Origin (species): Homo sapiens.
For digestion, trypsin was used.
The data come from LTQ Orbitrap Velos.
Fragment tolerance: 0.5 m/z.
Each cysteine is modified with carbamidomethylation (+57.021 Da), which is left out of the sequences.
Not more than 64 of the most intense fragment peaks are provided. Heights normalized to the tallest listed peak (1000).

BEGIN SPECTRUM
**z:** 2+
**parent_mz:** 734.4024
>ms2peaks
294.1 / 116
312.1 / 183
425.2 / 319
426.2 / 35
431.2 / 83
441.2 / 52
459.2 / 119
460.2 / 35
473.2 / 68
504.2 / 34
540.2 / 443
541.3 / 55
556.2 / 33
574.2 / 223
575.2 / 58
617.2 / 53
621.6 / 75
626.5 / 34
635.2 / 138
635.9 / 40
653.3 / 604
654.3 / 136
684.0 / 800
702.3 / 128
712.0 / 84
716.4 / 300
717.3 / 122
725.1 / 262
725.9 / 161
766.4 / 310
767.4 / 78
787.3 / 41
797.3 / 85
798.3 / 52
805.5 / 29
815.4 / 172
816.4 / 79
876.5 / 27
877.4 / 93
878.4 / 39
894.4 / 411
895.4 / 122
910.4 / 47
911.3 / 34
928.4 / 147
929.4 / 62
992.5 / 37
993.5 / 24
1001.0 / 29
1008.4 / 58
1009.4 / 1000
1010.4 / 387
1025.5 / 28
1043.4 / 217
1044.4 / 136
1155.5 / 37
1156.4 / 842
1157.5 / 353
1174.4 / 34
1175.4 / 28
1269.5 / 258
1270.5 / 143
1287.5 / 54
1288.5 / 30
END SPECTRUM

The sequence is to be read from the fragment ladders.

Taking the precursor at m/z 734.4024 with its charge of 2+, we get a neutral mass of 1466.790 Da.

y-ion ladder, read starting at the C-terminus, from H2O plus a proton (19.018):
y(n) 425.2: +406.2 = a gap of unknown composition
y(n) 540.2: +115.0 = D
y(n) 653.3: +113.1 = L/I
y(n) 766.4: +113.1 = L/I
y(n) 894.4: +128.0 = K/Q
y(n) 1009.4: +115.0 = D
y(n) 1156.4: +147.0 = F
The gap from the last y ion to the whole peptide (MH+) is 311.4, which corresponds to a gap of unknown composition

Start at 1.007 (a proton) and follow the b series from the N-terminus:
b(n) 312.1: +311.1 = a gap of unknown composition
b(n) 459.2: +147.1 = F
b(n) 574.2: +115.0 = D
b(n) 702.3: +128.1 = K/Q
b(n) 815.4: +113.1 = L/I
b(n) 928.4: +113.0 = L/I
b(n) 1043.4: +115.0 = D
b(n) 1174.4: +131.0 = M
b(n) 1287.5: +113.1 = L/I
Last b ion to whole peptide (MH+, less water): 162.3 = a gap of unknown composition

Partial sequence: [311.1]FD(K/Q)LLDML[162.3]. Mass does not tell L from I, so L stands for either.

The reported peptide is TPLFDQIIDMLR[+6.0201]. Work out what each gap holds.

311.1: TPL, 311.185 by calculation
162.3: R[+6.0201], 162.121 by calculation
Its calculated mass is 1466.790 Da, and the precursor gives 1466.790.

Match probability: 0.99
Peak identities: [(294.1, "y(2) or b(3)-H2O"), (312.1, "b(3)"), (425.2, "y(3)"), (426.2, "y(3) isotope"), (431.2, "a(4)"), (441.2, "b(4)-H2O"), (459.2, "b(4)"), (460.2, "b(4) isotope"), (540.2, "y(4)"), (541.3, "y(4) isotope"), (556.2, "b(5)-H2O"), (574.2, "b(5)"), (575.2, "b(5) isotope"), (635.2, "y(5)-H2O or y(10)++"), (653.3, "y(5)"), (654.3, "y(5) isotope"), (684.0, "y(11)++"), (702.3, "b(6)"), (725.1, "precursor-H2O++"), (766.4, "y(6)"), (767.4, "y(6) isotope"), (787.3, "a(7)"), (797.3, "b(7)-H2O"), (815.4, "b(7)"), (816.4, "b(7) isotope"), (876.5, "y(7)-H2O"), (877.4, "y(7)-NH3"), (878.4, "y(7)-NH3 isotope"), (894.4, "y(7)"), (895.4, "y(7) isotope"), (910.4, "b(8)-H2O"), (928.4, "b(8)"), (929.4, "b(8) isotope"), (992.5, "y(8)-NH3"), (993.5, "y(8)-NH3 isotope"), (1009.4, "y(8)"), (1010.4, "y(8) isotope"), (1025.5, "b(9)-H2O"), (1043.4, "b(9)"), (1044.4, "b(9) isotope"), (1156.4, "y(9)"), (1157.5, "y(9) isotope"), (1174.4, "b(10)"), (1175.4, "b(10) isotope"), (1269.5, "y(10) or b(11)-H2O"), (1287.5, "b(11)"), (1288.5, "b(11) isotope")]